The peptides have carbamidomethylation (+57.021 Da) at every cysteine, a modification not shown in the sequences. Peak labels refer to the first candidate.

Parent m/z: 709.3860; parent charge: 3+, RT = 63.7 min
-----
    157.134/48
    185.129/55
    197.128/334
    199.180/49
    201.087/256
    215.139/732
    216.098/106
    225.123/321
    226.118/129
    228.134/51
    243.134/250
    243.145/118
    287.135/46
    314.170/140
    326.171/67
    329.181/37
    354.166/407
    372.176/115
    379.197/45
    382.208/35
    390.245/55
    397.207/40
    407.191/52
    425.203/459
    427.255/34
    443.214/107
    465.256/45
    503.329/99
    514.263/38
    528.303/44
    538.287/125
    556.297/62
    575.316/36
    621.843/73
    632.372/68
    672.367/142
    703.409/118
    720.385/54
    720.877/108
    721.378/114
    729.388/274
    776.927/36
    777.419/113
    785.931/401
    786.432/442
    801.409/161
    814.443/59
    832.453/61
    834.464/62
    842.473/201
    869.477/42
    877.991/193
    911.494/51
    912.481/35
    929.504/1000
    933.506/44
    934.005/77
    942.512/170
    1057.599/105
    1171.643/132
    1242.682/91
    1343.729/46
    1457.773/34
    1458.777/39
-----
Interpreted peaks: 390.245 y3+ +SRK, 503.329 y4+ +I, 632.372 y5+ +E, 703.409 y6+ +A, 832.453 y7+ +E, 929.504 y8+ +P, 465.256 y8++, 1057.599 y9+ +K, 1171.643 y10+ +N, 1242.682 y11+ +A, 621.843 y11++, 1343.729 y12+ +T, 672.367 y12++, 1457.773 y13+ +N, 729.388 y13++, 785.931 y14++ +L, 842.473 y15++ +L, 877.991 y16++ +A, 942.512 y17++ +E, 243.134 b2+ +EL, 372.176 b3+ +E, 443.214 b4+ +A, 556.297 b5+ +L, 814.443 y7-H2O+, 911.494 y8-H2O+, 720.385 y13-H2O++, 720.877 y13-NH3++, 776.927 y14-H2O++, 777.419 y14-NH3++, 869.477 y16-NH3++, 933.506 y17-H2O++, 934.005 y17-NH3++, 225.123 b2-H2O+, 354.166 b3-H2O+, 425.203 b4-H2O+, 538.287 b5-H2O+, 215.139 a2+, 528.303 a5+, 157.134 int(AL-CO), 185.129 int(AL), 201.087 int(EA), 216.098 int(NT), 228.134 int(LN), 243.145 int(NK), 287.135 int(NTA), 314.170 int(LEA), 329.181 int(LNT), 427.255 int(LEAL), 721.378 y13-NH3++ 13C, 786.432 y14++ 13C, 1458.777 y13+ 13C
Top hit: ELEALLNTANKPEAEISRK (confident)
Molecular formula: C91H156N26O32; Calculated monoisotopic mass: 2125.1379 Da; Error: -0.8 ppm; Bonds covered: 15 of 18; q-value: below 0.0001

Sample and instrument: Organism: Dicentrarchus labrax. The sample: material: liver; time: 85 days of feeding. Proteolysis was carried out with trypsin. The instrument in this experiment was Q Exactive.